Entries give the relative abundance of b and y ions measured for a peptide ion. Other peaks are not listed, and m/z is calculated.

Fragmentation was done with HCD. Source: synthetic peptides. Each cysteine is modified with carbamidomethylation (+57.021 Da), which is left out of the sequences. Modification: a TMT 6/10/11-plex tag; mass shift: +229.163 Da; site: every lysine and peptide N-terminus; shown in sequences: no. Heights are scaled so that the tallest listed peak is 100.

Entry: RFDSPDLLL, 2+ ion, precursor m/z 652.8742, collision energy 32
132.10(2) "y1"
245.19(9) "y2"
368.20(3) "b4++"
386.27(1) "b1"
474.24(100) "b6++"
530.78(58) "b7++"
587.33(60) "b8++"
648.37(14) "b3"
657.38(3) "y6"
735.40(2) "b4"
947.48(10) "b6"
1060.56(12) "b7"
1173.65(2) "b8"

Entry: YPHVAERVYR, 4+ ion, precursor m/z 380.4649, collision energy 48
175.12(32) "y1"
297.18(4) "y4++"
314.18(4) "b3++"
338.18(12) "y2"
361.70(1) "y5++"
393.23(100) "b1"
397.22(5) "y6++"
437.25(13) "y3"
446.75(4) "y7++"
490.29(8) "b2"
515.28(1) "y8++"
591.34(2) "b8++"
627.35(2) "b3"

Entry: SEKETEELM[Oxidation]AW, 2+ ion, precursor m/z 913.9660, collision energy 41
205.10(13) "y1"
276.13(4) "y2"
317.20(6) "b1"
446.24(11) "b2"
517.30(13) "b5++"
581.82(58) "b6++"
646.34(100) "b7++"
702.88(18) "b8++"
776.40(4) "b9++"
803.50(4) "b3"
932.55(7) "b4"
1033.59(3) "b5"
1162.64(9) "b6"
1291.68(10) "b7"
1404.76(2) "b8"

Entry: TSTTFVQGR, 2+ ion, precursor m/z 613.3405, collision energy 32
175.12(59) "y1"
232.14(9) "y2"
331.22(31) "b1"
360.20(10) "y3"
418.25(12) "b2"
459.27(7) "y4"
519.30(12) "b3"
606.34(16) "y5"
620.35(57) "b4"
707.38(16) "y6"
767.41(100) "b5"
808.43(18) "y7"
866.48(65) "b6"
895.46(59) "y8"
994.54(28) "b7"
1051.56(29) "b8"

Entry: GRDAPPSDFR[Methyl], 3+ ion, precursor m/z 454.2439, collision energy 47
189.13(48) "y1"
222.15(26) "b2++"
279.66(50) "b3++"
287.19(14) "b1"
315.18(8) "b4++"
336.20(100) "y2"
363.71(7) "b5++"
366.69(2) "y6++"
443.29(4) "b2"
513.26(5) "b8++"
538.26(4) "y4"
558.32(5) "b3"
635.31(12) "y5"
732.37(4) "y6"

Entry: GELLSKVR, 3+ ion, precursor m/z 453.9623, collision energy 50
175.12(87) "y1"
274.19(7) "y2"
287.19(21) "b1"
416.23(100) "b2"
472.83(1) "y6++"
529.32(41) "b3"
543.85(1) "b6++"
642.40(13) "b4"
718.48(3) "y4"
729.43(5) "b5"
831.56(3) "y5"

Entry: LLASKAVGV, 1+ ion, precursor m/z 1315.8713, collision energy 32
343.25(13) "b1"
456.34(21) "b2"
527.38(19) "b3"
614.41(11) "b4"
702.47(14) "y5"
789.50(21) "y6"
860.54(18) "y7"
971.67(65) "b5"
973.62(20) "y8"
1042.70(100) "b6"
1141.77(83) "b7"
1198.79(24) "b8"

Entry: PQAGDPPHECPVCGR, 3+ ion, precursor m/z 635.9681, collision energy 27
507.72(7) "y8++"
515.27(2) "b8++"
556.24(4) "y9++"
579.79(3) "b9++"
588.29(3) "y5"
604.77(100) "y10++"
659.81(2) "b10++"
698.37(47) "b5"
748.32(3) "y6"
877.37(2) "y7"

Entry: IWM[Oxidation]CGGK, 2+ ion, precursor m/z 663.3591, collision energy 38
343.25(100) "b1"
376.28(16) "y1"
433.30(12) "y2"
490.32(34) "y3"
529.33(36) "b2"
650.35(42) "y4"
797.38(4) "y5"
983.46(5) "y6"

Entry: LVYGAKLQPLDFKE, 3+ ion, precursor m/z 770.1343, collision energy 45
343.25(100) "b1"
442.32(43) "b2"
505.32(19) "y2"
545.85(19) "b6++"
602.40(7) "b7++"
605.39(13) "b3"
652.39(31) "y3"
662.41(15) "b4"
666.43(9) "b8++"
733.44(12) "b5"
767.41(9) "y4"
829.01(3) "b11++"
880.50(3) "y5"
977.55(17) "y6"
1090.70(3) "b6"
1105.61(1) "y7"
1218.69(1) "y8"

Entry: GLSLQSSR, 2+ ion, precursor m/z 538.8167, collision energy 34
175.12(100) "y1"
262.15(15) "y2"
287.19(20) "b1"
349.18(13) "y3"
400.28(24) "b2"
477.24(12) "y4"
487.31(51) "b3"
590.33(13) "y5"
600.39(67) "b4"
677.36(32) "y6"
728.45(75) "b5"
790.44(14) "y7"
815.48(35) "b6"
902.51(38) "b7"

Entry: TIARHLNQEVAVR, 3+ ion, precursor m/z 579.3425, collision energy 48
175.12(100) "y1"
274.19(7) "y2"
331.22(26) "b1"
336.22(5) "b4++"
345.22(8) "y3"
444.29(33) "y4"
461.30(3) "b6++"
515.34(19) "b3"
518.32(16) "b7++"
533.29(3) "y9++"
573.34(11) "y5"
582.35(14) "b8++"
646.86(23) "y11++"
696.40(5) "b10++"
701.39(6) "y6"
815.44(14) "y7"
928.52(8) "y8"
1065.58(8) "y9"

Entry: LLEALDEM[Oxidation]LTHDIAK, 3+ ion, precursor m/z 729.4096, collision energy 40
343.25(39) "b1"
376.28(54) "y1"
406.75(32) "y5++"
447.31(88) "y2"
456.34(27) "b2"
457.27(7) "y6++"
513.81(2) "y7++"
560.40(85) "y3"
585.38(54) "b3"
656.42(74) "b4"
675.42(100) "y4"
756.40(1) "b11++"
769.50(40) "b5"
812.48(40) "y5"
813.92(3) "b12++"
884.53(83) "b6"
913.53(20) "y6"
1013.57(50) "b7"
1026.61(5) "y7"
1160.61(8) "b8"
1273.69(2) "b9"
1374.74(1) "b10"

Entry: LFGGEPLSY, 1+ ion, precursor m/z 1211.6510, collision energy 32
269.11(2) "y2"
343.25(28) "b1"
479.25(10) "y4"
490.32(21) "b2"
547.34(13) "b3"
604.37(22) "b4"
733.41(100) "b5"
830.46(15) "b6"
869.40(2) "y8"
943.55(18) "b7"
1030.58(12) "b8"